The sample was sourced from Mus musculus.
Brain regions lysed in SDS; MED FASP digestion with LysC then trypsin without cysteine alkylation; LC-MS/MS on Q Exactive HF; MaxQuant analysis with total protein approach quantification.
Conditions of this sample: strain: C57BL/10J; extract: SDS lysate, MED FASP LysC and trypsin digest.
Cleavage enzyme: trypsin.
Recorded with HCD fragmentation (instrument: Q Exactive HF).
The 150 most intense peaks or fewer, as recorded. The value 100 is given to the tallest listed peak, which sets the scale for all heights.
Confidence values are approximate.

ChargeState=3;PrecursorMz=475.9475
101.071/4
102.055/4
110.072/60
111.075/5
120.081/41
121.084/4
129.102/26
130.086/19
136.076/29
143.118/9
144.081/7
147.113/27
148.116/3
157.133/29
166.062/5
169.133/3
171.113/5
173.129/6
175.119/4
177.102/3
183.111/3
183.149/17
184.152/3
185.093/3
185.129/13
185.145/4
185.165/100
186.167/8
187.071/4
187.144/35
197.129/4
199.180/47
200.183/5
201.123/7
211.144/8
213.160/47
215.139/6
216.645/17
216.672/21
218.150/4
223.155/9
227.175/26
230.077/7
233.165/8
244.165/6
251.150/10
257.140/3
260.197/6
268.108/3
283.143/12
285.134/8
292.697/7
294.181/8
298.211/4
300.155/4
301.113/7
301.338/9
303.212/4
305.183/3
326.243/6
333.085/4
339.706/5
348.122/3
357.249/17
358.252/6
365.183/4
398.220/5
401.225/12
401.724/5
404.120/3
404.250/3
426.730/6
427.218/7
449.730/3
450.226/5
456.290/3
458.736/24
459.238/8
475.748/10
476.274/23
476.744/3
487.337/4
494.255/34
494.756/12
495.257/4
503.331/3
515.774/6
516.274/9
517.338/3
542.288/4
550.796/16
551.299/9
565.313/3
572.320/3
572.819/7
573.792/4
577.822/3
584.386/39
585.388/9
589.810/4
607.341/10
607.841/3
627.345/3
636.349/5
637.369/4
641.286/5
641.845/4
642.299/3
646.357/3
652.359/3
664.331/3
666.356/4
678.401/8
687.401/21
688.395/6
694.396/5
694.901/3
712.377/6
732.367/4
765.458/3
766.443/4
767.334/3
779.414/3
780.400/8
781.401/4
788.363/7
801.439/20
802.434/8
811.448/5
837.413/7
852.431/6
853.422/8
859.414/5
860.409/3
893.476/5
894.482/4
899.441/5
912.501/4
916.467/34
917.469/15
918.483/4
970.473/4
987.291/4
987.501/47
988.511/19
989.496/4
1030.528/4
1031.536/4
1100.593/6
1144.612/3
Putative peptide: LVILAN[Deamidated]NCPALRK (0.99)
PTMs: deamidation on N6
Formula: C63H112N18O17S
Theoretical neutral mass: 1424.8174 Da
Cleavages seen: 10 of 12
Precursor neutral mass: 1424.821 Da
Order taken from the database: L1-V2, A10-L11
Marked peaks:
mz,ion
129.102,y1-H2O
130.086,y1-NH3
147.113,y1
148.116,y1 M+1
185.165,a2
186.167,a2 M+1
213.160,b2
292.697,y5^2+
298.211,internal ILA
300.155,internal LAN[Deamidated]
301.113,internal AN[Deamidated]N
303.212,y2
326.243,b3
333.085,internal N[Deamidated]NC
401.225,y7^2+
401.724,y7^2+ M+1
404.120,internal AN[Deamidated]NC
450.226,y8-NH3^2+
458.736,y8^2+
459.238,y8^2+ M+1
487.337,y4
494.255,y9^2+
494.756,y9^2+ M+1
495.257,y9^2+ M+2
542.288,y10-NH3^2+
550.796,y10^2+
551.299,y10^2+ M+1
584.386,y5
585.388,y5 M+1
607.341,y11^2+
607.841,y11^2+ M+1
687.401,y6
801.439,y7
899.441,y8-NH3
916.467,y8
917.469,y8 M+1
970.473,y9-NH3
987.501,y9
988.511,y9 M+1
1100.593,y10